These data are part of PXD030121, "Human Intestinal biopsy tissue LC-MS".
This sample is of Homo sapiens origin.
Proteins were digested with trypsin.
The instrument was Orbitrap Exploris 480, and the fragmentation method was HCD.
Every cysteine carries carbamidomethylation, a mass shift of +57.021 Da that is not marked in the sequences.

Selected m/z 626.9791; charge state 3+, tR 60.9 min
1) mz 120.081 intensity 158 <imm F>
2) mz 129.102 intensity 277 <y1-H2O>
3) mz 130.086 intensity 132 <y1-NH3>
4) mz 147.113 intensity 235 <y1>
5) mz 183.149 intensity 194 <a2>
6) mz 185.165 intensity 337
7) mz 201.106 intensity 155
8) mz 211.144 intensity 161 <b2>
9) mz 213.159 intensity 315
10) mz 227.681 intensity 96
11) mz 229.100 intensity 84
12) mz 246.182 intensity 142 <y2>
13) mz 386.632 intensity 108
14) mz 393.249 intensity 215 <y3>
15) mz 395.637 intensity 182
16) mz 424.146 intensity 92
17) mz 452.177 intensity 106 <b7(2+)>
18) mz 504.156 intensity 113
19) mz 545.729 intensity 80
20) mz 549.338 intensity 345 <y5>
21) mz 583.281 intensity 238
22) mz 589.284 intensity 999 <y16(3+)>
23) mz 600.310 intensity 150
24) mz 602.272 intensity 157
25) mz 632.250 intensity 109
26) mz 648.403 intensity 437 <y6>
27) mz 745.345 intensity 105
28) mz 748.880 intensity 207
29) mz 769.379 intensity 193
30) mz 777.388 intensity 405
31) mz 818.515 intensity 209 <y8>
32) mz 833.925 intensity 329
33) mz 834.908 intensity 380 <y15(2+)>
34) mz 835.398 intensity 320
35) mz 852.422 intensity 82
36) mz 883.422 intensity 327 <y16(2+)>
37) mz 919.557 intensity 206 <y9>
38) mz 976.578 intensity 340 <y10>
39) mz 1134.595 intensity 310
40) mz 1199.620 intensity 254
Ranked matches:
1) LPM(+15.99)CD(-18.01)KCGTGIVGVFVK | fairly high
Modifications: oxidation on M3 and dehydration on D5 | Chemical formula: C82H135N21O23S3 | Calculated monoisotopic mass: 1877.9202 Da | Bonds covered: 10 of 16 | Organism: Homo sapiens | Residues the ladder does not order: M3-C7, G10-I11, G13-V14